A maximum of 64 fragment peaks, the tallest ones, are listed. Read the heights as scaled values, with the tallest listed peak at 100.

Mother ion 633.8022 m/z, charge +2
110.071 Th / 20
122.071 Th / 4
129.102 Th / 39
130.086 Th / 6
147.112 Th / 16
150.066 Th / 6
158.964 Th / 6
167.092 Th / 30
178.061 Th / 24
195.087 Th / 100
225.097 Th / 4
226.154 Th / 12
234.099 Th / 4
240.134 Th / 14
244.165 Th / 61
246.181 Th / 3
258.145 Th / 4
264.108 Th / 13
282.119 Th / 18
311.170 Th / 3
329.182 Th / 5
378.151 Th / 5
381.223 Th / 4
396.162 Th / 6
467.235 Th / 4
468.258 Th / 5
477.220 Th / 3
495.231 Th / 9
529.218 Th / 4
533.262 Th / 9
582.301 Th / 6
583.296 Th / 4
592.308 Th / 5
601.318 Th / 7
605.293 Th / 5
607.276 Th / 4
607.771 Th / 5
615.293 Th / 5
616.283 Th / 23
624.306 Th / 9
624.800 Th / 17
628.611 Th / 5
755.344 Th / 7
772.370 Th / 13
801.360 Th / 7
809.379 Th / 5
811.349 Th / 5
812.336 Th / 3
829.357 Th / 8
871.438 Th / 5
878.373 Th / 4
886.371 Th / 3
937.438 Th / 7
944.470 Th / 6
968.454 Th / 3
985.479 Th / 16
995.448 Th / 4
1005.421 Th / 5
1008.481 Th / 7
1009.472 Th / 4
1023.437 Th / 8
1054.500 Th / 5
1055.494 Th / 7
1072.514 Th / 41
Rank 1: GHSNVW[Trp->Kynurenin]NSHPK
Probability: 90%
Mods: oxidation to kynurenine on W6 | Intensity explained: 71% | Backbone bonds with an ion: 10 of 10 | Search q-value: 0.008 | Neutral mass: 1265.590 Da
Assigned peaks:
Imm-H 110.07
y1-H2O 129.10
y1-NH3 130.09
y1 147.11
a2 167.09
b2 195.09
int. HS 225.10
y2-H2O 226.15
y2 244.17
b3-H2O 264.11
b3 282.12
b4-H2O 378.15
y3 381.22
b4 396.16
a5 467.24
y4 468.26
b5-H2O 477.22
b5 495.23
int. W[Trp->Kynurenin]NSH 529.22
y5 582.30
y10 2+ 605.29
precursor-H2O 2+ 624.80
y6-NH3 755.34
y6 772.37
y7 871.44
b8 886.37
y8-NH3 968.45
y8 985.48
a9 995.45
b9-H2O 1005.42
b9 1023.44
y9-H2O 1054.50
y9-NH3 1055.49
y9 1072.51

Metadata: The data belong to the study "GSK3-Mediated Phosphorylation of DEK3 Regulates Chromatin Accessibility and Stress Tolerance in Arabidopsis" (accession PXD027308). Species: Arabidopsis thaliana. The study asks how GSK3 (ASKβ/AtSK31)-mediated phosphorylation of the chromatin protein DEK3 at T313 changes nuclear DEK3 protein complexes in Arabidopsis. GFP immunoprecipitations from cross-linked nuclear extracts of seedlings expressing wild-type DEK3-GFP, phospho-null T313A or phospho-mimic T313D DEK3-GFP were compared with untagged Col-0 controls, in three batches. 10-day-old seedlings formaldehyde cross-linked; nuclei isolated, chromatin sonicated; anti-GFP immunoprecipitation; glycine elution, trypsin digestion; nanoLC (UltiMate 3000, 2 h gradient) on Q Exactive. Recorded for this sample: material: seedling nuclei; time: 10 days old; genotype: DEK3-GFP wild type; treatment: GFP immunoprecipitation; extract: anti-GFP pull-down of cross-linked nuclear extract. Digestion protease: trypsin. Peptides were fragmented with HCD and the spectra were recorded on Q Exactive.